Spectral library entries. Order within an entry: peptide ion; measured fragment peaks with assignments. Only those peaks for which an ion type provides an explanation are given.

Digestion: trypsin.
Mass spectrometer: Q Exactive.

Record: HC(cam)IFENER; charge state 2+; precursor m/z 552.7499
86.097,49 [imm(L/I)]
102.055,4 [imm(E)]
110.072,100 [imm(H)]
158.093,3 [y_1-NH3]
175.119,18 [y_1]
246.127,9 [int(C(cam)I-CO)]
270.102,3 [a_2]
274.122,5 [int(C(cam)I)]
298.097,25 [b_2]
393.171,7 [b_3-H2O]
401.180,3 [y_3-NH3]
418.204,8 [y_3]
547.247,7 [y_4]
694.316,33 [y_5]
790.369,24 [y_6-NH3]
807.400,58 [y_6]
950.411,7 [y_7-NH3]
967.429,83 [y_7]
1104.489,17 [p]
Posterior probability: 99%

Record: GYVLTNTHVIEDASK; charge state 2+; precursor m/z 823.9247
129.102,17 [y_1-H2O]
130.086,10 [y_1-NH3]
136.076,21 [imm(Y)]
147.113,16 [y_1]
193.097,52 [a_2]
221.092,91 [b_2]
234.145,22 [y_2]
305.182,20 [y_3]
320.161,67 [b_3]
420.209,20 [y_4]
452.226,9 [int(NTHV)]
549.249,18 [y_5]
662.336,58 [y_6]
761.404,40 [y_7]
886.442,9 [b_8]
898.464,41 [y_8]
985.509,17 [b_9]
999.508,25 [y_9]
1113.554,41 [y_10]
1196.591,17 [y_11-H2O]
1197.578,17 [y_11-NH3]
1214.603,100 [y_11]
1309.674,20 [y_12-H2O]
1327.686,60 [y_12]
1342.664,9 [b_12]
1408.737,8 [y_13-H2O]
1426.754,14 [y_13]
Posterior probability: 99%

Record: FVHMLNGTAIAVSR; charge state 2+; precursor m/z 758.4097
110.070,33 [imm(H)]
120.081,6 [imm(F)]
175.119,4 [y_1]
219.150,4 [a_2]
237.135,4 [int(VH)]
241.112,3 [int(HM-CO)]
269.107,16 [int(HM)]
366.193,8 [b_3-H2O]
384.203,52 [b_3]
432.259,6 [y_4]
487.249,4 [a_4]
515.244,10 [b_4]
545.343,4 [y_5]
616.380,3 [y_6]
626.832,5 [y_12-NH3^2]
628.330,4 [b_5]
717.426,4 [y_7]
774.446,25 [y_8]
871.465,4 [y_9-NH3]
888.490,68 [y_9]
1001.573,100 [y_10]
1114.600,4 [y_11-H2O]
1115.591,8 [y_11-NH3]
1132.615,95 [y_11]
1269.673,40 [y_12]
Posterior probability: 99%